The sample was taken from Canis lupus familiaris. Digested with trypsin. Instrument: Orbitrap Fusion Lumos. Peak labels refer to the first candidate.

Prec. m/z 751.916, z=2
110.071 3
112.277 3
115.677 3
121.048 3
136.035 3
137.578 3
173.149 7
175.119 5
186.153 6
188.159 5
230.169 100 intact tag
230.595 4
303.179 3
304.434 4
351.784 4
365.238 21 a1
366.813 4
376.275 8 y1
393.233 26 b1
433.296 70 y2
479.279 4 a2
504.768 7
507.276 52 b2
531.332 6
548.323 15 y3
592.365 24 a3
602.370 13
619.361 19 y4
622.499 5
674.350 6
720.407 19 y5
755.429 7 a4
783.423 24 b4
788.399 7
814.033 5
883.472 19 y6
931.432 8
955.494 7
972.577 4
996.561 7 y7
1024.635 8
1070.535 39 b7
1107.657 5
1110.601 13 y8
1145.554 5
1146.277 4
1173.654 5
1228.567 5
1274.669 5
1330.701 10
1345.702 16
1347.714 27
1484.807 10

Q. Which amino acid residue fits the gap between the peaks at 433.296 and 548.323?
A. Measured gap 115.027 versus residue mass 115.027: a match to aspartate (D).

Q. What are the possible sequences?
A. [TMT6plex]-YNLYTADGK[TMT6plex]
Posterior probability: 99%